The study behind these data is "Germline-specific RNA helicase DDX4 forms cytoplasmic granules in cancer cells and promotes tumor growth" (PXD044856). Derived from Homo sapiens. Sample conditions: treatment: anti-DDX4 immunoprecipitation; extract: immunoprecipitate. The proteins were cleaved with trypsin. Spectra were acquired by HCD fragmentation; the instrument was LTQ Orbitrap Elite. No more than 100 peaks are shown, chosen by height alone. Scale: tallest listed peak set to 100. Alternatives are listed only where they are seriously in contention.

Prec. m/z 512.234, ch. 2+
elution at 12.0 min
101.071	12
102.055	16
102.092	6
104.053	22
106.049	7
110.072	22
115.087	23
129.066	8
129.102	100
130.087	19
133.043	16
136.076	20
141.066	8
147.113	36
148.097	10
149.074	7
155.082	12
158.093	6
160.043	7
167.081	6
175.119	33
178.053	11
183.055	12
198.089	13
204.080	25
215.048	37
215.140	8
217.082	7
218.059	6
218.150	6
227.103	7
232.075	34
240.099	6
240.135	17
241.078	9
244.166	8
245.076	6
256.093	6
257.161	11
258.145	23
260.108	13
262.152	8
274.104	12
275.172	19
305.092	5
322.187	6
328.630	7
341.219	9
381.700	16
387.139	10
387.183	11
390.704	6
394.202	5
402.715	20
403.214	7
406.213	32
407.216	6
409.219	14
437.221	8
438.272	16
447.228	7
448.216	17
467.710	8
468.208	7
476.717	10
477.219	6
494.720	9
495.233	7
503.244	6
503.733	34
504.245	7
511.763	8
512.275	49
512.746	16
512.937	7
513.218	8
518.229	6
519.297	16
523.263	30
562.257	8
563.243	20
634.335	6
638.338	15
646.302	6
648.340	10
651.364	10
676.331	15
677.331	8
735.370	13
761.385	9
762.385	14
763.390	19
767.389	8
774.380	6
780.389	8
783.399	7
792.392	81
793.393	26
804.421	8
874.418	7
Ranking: {"AC(cam)GSEIMQK": "very strong"}
Modifications: carbamidomethylation on C2
Chemical formula: C40H70N12O15S2
Theoretical neutral mass: 1022.4525 Da
Share of listed intensity explained: 40%
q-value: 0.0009
Neutral mass: 1022.453 Da
Residues the ladder does not order: none
Ion assignments: immonium Q at 101.071, immonium E at 102.055, immonium M at 104.053, y1-H2O at 129.102, y1-NH3 at 130.087, immonium C(cam) at 133.043, y1 at 147.113, a2 at 204.080, b2 at 232.075, int GSE-H2O at 256.093, y2-H2O at 257.161, y2-NH3 at 258.145, int GSE at 274.104, y2 at 275.172, int C(cam)GS at 305.092, y3 at 406.213, y3 isotope at 407.216, y8-H2O++ at 467.710, y8-H2O++ isotope at 468.208, y8++ at 476.717, y8++ isotope at 477.219, y4 at 519.297, y5 at 648.340, y6 at 735.370, y7-H2O at 774.380, y7 at 792.392, y7 isotope at 793.393